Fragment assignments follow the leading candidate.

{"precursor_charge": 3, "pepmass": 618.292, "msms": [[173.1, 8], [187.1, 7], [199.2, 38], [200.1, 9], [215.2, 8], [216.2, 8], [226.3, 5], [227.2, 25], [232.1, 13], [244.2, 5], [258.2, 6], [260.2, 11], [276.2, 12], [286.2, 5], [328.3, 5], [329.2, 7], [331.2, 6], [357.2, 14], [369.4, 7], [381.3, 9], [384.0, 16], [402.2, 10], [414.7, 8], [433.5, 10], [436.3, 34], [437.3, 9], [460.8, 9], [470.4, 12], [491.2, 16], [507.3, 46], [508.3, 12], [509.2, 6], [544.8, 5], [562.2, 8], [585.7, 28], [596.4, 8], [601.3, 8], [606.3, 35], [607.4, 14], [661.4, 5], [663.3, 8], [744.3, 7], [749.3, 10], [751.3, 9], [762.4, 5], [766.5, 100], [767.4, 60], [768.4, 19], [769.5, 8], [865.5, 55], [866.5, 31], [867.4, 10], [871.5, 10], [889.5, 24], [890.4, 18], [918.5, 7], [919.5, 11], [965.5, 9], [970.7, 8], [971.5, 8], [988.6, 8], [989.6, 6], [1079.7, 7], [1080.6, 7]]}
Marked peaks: y2 +EK = 276.2 | y3 +C(+57.02) = 436.3 | y4 +A = 507.3 | y5 +V = 606.3 | y6 +C(+57.02) = 766.5 | y6^2+ = 384.0 | y7 +V = 865.5 | y7^2+ = 433.5 | y9 +DV = 1079.7 | b2 +IL = 227.2 | b3 +T = 328.3 | b5 +AA = 470.4 | b9 = 889.5 | b10 +V = 988.6 | y2-H2O = 258.2 | y6-NH3 = 749.3 | b4-H2O = 381.3 | b7-H2O = 596.4 | a2 = 199.2 | y3 isotope = 437.3 | y4 isotope = 508.3 | y5 isotope = 607.4 | y6 isotope = 767.4 | y7 isotope = 866.5 | b10 isotope = 989.6
Proposed sequence: ILTAAGSC(+57.02)DVVC(+57.02)VAC(+57.02)EK (prob. 99%)
Mods: carbamidomethylation on C8, carbamidomethylation on C12 and carbamidomethylation on C15; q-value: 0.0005; Taxon: Homo sapiens

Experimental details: The sample analysed here came from Homo sapiens. Sample details: strain: HEK293T; material: cells; treatment: tandem affinity purification with SFB-TLK1 bait; extract: streptavidin and S-protein affinity purified complexes. Protein cleavage by trypsin. The instrument in this experiment was Orbitrap Fusion Lumos. Expect fragment mass errors of up to 0.5 m/z.